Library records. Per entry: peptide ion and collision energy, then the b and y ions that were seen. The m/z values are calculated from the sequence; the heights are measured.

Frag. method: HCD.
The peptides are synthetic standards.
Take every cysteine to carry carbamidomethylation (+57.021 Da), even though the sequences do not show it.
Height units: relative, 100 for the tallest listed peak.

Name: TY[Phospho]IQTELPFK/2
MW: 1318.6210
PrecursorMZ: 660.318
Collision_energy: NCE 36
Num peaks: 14
147.113 15 y_1
294.181 15 y_2
345.085 100 b_2
391.234 89 y_3
458.169 16 b_3
504.318 19 y_4
586.227 5 b_4
633.361 5 y_5
687.275 1 b_5
734.408 19 y_6
816.318 1 b_6
862.467 13 y_7
975.551 16 y_8
1218.581 2 y_9

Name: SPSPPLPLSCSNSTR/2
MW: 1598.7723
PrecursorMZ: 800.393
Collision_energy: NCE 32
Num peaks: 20
175.119 1 y_1
185.092 9 b_2
272.124 3 b_3
369.177 2 b_4
466.230 1 b_5
511.240 7 y_9 2+
564.274 1 y_5
567.782 1 y_10 2+
579.314 4 b_6
616.309 3 y_11 2+
664.835 100 y_12 2+
708.351 3 y_13 2+
724.304 2 y_6
811.336 4 y_7
924.420 2 y_8
1021.473 38 y_9
1134.557 4 y_10
1231.610 17 y_11
1328.663 7 y_12
1415.695 6 y_13

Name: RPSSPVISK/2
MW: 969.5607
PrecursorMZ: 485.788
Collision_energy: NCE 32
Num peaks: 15
147.113 29 y_1
234.145 80 y_2
263.143 18 b_5 2+
312.677 3 b_6 2+
347.229 16 y_3
369.219 2 b_7 2+
407.737 2 y_8 2+
412.735 5 b_8 2+
428.225 11 b_4
525.278 1 b_5
543.350 2 y_5
624.346 100 b_6
737.430 73 b_7
814.467 7 y_8
824.462 25 b_8

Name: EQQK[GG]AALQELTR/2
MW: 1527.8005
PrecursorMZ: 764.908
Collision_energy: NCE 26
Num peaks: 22
175.119 12 y_1
258.108 15 b_2
276.167 20 y_2
386.167 10 b_3
389.251 17 y_3
442.235 6 b_7 2+
518.293 33 y_4
572.328 12 y_9 2+
636.357 49 y_10 2+
646.352 53 y_5
700.386 7 y_11 2+
759.436 57 y_6
770.379 8 b_6
830.473 87 y_7
883.463 9 b_7
901.510 100 y_8
1011.522 4 b_8
1140.564 3 b_9
1143.648 29 y_9
1253.648 3 b_10
1271.707 15 y_10
1354.696 2 b_11

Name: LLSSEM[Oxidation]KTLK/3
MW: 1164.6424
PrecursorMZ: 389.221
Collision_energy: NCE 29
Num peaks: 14
147.113 70 y_1
227.175 13 b_2
260.197 17 y_2
318.691 3 y_5 2+
361.245 13 y_3
383.212 10 y_6 2+
426.728 54 y_7 2+
470.244 100 y_8 2+
489.340 10 y_4
526.786 32 y_9 2+
636.375 20 y_5
765.417 24 y_6
852.450 26 y_7
939.482 20 y_8